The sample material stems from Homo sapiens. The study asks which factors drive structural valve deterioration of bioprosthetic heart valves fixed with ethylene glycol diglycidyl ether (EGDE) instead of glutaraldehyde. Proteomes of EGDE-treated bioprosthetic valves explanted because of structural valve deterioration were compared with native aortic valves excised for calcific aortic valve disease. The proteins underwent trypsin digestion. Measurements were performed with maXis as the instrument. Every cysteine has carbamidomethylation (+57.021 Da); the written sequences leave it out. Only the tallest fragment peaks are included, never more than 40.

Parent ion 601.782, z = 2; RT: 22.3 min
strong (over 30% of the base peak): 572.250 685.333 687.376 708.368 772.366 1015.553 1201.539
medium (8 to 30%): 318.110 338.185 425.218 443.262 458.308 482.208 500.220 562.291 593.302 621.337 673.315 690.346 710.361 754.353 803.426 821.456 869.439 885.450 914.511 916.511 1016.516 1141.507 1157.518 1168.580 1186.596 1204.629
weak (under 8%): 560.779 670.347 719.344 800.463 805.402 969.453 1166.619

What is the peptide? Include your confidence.
EGMLSIM(+15.99)SYR - 0.99

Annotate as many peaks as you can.
b(3) at 318.11, y(2) at 338.19, y(3) at 425.22, b(5)-H2O at 500.22, y(4) at 572.25, y(5)-CH4SO at 621.34, y(5) at 685.33, y(6)-CH4SO at 708.37, y(6)-H2O at 754.35, y(6) at 772.37, y(7)-CH4SO at 821.46, y(7) at 885.45
Likely co-fragmented peptide: GMTNINDGLLR/2 at m/z 602.31, with y(4) at 458.31, y(6) at 687.38, y(7) at 800.46, y(8) at 914.51, y(9) at 1015.55